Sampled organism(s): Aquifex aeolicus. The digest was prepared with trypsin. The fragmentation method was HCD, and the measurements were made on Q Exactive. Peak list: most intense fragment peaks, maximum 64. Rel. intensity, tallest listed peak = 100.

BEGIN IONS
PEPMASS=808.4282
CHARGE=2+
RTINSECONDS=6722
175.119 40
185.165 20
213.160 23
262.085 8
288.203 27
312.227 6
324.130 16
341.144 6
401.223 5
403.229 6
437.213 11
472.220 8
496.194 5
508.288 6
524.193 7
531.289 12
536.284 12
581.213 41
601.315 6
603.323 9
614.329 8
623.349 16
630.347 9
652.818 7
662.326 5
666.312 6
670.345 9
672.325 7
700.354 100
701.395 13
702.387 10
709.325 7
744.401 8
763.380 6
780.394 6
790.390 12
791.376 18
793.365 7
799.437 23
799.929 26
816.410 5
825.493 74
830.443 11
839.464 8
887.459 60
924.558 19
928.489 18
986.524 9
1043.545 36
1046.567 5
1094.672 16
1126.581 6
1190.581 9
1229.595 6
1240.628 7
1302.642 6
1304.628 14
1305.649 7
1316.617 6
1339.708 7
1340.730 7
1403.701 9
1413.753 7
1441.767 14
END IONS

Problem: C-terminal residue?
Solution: It is arginine (R).

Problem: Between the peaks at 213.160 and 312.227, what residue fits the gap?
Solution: The separation is 99.067, consistent with valine (V) at residue mass 99.068.

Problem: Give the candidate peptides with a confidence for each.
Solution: IVVNM(+15.99)GVGEAVQDIR
Estimated confidence: 0.99

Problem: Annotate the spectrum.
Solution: 175.119 is y1 | 185.165 is a2 | 213.160 is b2 | 288.203 is y2 | 312.227 is b3 | 403.229 is y3 | 531.289 is y4 | 652.818 is y12^2 | 701.395 is y6 | 830.443 is y7 | 887.459 is y8 | 986.524 is y9 | 1043.545 is y10 | 1126.581 is y11-CH4SO | 1190.581 is y11 | 1240.628 is y12-CH4SO | 1304.628 is y12 | 1403.701 is y13

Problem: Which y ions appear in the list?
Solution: y1, y2, y3, y4, y6, y7, y8, y9, y10, y11, y12 and y13.

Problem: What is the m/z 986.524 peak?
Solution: What appears at m/z 986.524 is y9, namely the last 9 residues (VGEAVQDIR), charge 1+.